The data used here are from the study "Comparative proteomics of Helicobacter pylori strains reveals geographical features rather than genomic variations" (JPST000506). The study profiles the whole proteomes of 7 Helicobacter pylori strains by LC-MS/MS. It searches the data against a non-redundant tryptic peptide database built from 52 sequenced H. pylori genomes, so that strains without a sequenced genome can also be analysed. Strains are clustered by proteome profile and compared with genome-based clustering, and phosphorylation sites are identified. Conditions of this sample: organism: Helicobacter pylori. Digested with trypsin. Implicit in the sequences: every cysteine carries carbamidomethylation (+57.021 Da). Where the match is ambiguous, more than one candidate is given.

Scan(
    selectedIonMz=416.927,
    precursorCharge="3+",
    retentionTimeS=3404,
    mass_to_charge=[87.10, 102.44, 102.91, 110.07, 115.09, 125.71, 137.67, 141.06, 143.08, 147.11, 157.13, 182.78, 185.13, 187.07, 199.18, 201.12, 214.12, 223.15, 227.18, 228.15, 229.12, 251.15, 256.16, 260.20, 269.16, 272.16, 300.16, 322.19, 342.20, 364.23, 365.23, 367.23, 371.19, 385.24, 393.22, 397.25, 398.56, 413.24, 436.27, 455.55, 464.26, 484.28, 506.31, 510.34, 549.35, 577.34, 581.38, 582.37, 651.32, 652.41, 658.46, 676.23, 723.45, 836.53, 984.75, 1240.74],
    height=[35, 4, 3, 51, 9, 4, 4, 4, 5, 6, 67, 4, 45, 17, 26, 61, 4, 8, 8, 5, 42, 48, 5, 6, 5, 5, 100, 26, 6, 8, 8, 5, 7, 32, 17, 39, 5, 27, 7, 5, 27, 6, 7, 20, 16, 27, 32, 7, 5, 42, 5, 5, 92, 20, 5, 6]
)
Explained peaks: [(110.07, "imm H"), (115.09, "int(AA-CO)"), (143.08, "int(AA)"), (147.11, "y1"), (157.13, "a2"), (185.13, "b2"), (187.07, "int(AD)"), (199.18, "int(LI-CO)"), (201.12, "int(DL-CO)"), (214.12, "int(AAA)"), (223.15, "int(LH-CO)"), (227.18, "int(LI)"), (229.12, "int(DL)"), (251.15, "int(LH)"), (256.16, "int(IAA)"), (260.20, "y2"), (272.16, "a3"), (300.16, "b3"), (322.19, "int(ALH)"), (342.20, "int(DLI)"), (364.23, "int(LHL)"), (385.24, "a4"), (393.22, "int(AALH)"), (397.25, "y3"), (413.24, "b4"), (510.34, "y4"), (581.38, "y5"), (582.37, "y5 13C"), (652.41, "y6"), (723.45, "y7"), (836.53, "y8")]
Peptide call: IADLIAAALHLK, probability 0.99
Chemical formula: C58H101N15O15
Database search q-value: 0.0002
Protein's organism: Helicobacter pylori
Order taken from the database: I1-A2